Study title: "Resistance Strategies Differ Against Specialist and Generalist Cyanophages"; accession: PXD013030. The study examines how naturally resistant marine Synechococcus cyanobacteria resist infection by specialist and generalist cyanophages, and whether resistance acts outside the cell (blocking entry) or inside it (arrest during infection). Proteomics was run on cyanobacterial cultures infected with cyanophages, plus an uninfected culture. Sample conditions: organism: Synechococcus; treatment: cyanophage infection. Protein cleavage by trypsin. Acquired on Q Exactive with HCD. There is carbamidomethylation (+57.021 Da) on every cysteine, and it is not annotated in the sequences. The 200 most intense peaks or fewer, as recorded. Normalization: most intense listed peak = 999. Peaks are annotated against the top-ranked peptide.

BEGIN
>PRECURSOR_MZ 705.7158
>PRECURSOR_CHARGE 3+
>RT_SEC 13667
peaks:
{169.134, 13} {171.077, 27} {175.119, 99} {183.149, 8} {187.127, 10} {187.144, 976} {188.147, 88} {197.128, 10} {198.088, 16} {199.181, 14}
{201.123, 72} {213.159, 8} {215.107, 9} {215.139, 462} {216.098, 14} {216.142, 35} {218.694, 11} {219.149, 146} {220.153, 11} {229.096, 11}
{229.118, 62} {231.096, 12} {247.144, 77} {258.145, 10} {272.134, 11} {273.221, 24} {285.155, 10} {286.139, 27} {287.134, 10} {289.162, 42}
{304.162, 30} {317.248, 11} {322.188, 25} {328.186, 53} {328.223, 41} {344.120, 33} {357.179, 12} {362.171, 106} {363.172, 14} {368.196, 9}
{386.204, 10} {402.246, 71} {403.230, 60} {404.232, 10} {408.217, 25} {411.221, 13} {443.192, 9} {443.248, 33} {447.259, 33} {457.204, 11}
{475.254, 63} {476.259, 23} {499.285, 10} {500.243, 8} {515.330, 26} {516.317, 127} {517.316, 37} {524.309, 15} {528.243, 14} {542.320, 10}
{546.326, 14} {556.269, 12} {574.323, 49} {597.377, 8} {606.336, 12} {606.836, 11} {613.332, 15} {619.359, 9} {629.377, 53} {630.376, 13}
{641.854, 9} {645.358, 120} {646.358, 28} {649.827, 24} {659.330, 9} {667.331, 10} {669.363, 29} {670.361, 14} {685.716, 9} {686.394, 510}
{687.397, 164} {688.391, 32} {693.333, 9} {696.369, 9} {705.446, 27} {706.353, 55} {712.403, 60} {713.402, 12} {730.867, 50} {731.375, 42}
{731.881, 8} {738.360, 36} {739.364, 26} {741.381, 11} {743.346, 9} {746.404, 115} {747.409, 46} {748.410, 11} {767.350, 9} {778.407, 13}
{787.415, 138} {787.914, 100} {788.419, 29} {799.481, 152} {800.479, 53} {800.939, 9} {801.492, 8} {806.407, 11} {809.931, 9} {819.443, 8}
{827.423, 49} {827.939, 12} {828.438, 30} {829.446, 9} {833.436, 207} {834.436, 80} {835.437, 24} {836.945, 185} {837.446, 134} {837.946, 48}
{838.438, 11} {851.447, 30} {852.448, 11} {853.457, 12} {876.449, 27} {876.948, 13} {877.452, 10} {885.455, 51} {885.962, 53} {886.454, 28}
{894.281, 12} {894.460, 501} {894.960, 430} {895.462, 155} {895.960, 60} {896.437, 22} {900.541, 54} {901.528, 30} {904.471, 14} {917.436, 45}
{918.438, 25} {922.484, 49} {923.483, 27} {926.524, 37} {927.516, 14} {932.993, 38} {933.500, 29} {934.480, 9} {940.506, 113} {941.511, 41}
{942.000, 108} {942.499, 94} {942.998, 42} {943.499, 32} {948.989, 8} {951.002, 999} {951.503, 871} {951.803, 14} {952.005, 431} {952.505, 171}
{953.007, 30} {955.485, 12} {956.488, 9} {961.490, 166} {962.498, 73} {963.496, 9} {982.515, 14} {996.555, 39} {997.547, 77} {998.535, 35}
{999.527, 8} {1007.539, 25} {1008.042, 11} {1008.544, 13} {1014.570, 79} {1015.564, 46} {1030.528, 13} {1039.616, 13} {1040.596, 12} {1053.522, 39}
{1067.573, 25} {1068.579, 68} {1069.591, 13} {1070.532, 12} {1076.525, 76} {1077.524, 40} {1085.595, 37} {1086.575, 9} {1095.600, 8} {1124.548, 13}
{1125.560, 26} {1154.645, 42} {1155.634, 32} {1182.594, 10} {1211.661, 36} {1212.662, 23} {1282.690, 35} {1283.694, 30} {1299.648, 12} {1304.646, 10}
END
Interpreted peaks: 175.119 -> y1, 187.144 -> a2, 188.147 -> a2 isotope, 197.128 -> b2-H2O, 198.088 -> internal-GAS-H2O, 201.123 -> internal-LD-CO, 213.159 -> internal-VI, 215.139 -> b2, 216.098 -> internal-GAS, 216.142 -> b2 isotope, 229.118 -> internal-LD, 231.096 -> internal-TE, 272.134 -> internal-RD, 286.139 -> internal-LDG, 287.134 -> y2-NH3, 304.162 -> y2, 328.186 -> internal-LDV, 328.223 -> b3, 357.179 -> internal-LDGA, 386.204 -> y3-NH3, 403.230 -> y3, 404.232 -> y3 isotope, 408.217 -> y7-H2O^2, 443.248 -> b4, 499.285 -> y4-NH3, 500.243 -> internal-RDLD, 516.317 -> y4, 517.316 -> y4 isotope, 524.309 -> b5-H2O, 542.320 -> b5, 606.336 -> b11^2, 606.836 -> b11^2 isotope, 641.854 -> b12^2, 645.358 -> y5, 646.358 -> y5 isotope, 730.867 -> y13^2, 731.375 -> y13^2 isotope, 731.881 -> y13^2 2nd isotope, 746.404 -> y6, 747.409 -> y6 isotope, 748.410 -> y6 2nd isotope, 778.407 -> y14-H2O^2, 787.415 -> y14^2, 787.914 -> y14^2 isotope, 788.419 -> y14^2 2nd isotope, 827.939 -> y15-H2O^2, 828.438 -> y15-NH3^2, 833.436 -> y7, 834.436 -> y7 isotope, 835.437 -> y7 2nd isotope, 836.945 -> y15^2, 837.446 -> y15^2 isotope, 837.946 -> y15^2 2nd isotope, 885.455 -> y16-H2O^2, 885.962 -> y16-H2O^2 isotope, 894.460 -> y16^2, 894.960 -> y16^2 isotope, 895.462 -> y16^2 2nd isotope, 895.960 -> y16^2 3rd isotope, 904.471 -> y8, 926.524 -> b8, 942.000 -> y17-H2O^2, 942.499 -> y17-H2O^2 isotope, 942.998 -> y17-H2O^2 2nd isotope, 943.499 -> y17-H2O^2 3rd isotope, 951.002 -> y17^2, 951.503 -> y17^2 isotope, 952.005 -> y17^2 2nd isotope, 952.505 -> y17^2 3rd isotope, 961.490 -> y9, 962.498 -> y9 isotope, 963.496 -> y9 2nd isotope, 998.535 -> y18-H2O^2, 1007.539 -> y18^2, 1008.042 -> y18^2 isotope, 1008.544 -> y18^2 2nd isotope, 1039.616 -> b9, 1076.525 -> y10, 1077.524 -> y10 isotope, 1154.645 -> b10, 1211.661 -> b11, 1212.662 -> b11 isotope, 1282.690 -> b12, 1283.694 -> b12 isotope, 1304.646 -> y12
ID: TLLDVIRDLDGASTELVER
Probability: 99%
Lower-ranked matches: none close
Mods: none
Molecular formula: C90H155N25O33
Monoisotopic mass: 2114.1219 Da
Explained intensity: 69%
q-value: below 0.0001
Measured neutral mass: 2114.126 Da